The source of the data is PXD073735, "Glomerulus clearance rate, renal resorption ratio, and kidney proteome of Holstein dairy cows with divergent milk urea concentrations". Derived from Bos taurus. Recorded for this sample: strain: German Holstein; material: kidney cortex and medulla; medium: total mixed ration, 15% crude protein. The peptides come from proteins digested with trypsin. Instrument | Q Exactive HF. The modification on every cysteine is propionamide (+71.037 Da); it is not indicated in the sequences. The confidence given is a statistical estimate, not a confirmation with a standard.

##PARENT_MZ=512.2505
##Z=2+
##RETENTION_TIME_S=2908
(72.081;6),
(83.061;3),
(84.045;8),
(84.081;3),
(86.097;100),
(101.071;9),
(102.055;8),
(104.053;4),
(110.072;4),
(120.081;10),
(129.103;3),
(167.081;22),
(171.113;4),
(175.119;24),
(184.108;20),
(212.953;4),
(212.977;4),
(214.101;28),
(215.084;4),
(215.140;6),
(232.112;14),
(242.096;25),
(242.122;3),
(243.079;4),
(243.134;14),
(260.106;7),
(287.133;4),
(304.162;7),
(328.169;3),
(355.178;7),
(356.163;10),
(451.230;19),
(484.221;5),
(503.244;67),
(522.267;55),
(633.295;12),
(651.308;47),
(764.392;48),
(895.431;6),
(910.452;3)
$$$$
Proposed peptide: QMLEAFER, firm, 99%
Formula: C44H70N12O14S | Calculated monoisotopic mass: 1022.4855 Da | Precursor error: +0.9 ppm | Matched intensity: 82% | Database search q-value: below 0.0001 | Protein: N-acetylneuraminate lyase (NPL, Q29RY9) | Measured neutral mass: 1022.486 Da | Residues the ladder does not order: none
Assigned peaks:
- imm. E-H2O, 84.045
- imm. L/I, 86.097
- a1, 101.071
- imm. E, 102.055
- imm. M, 104.053
- imm. F, 120.081
- y1, 175.119
- int. LE-CO, 215.140
- a2, 232.112
- b2-H2O, 242.096
- b2-NH3, 243.079
- int. LE, 243.134
- b2, 260.106
- y2-NH3, 287.133
- y2, 304.162
- b3-H2O, 355.178
- b3-NH3, 356.163
- y3, 451.230
- b4-H2O, 484.221
- prec-H2O²⁺, 503.244
- y4, 522.267
- y5-H2O, 633.295
- y5, 651.308
- y6, 764.392
- y7, 895.431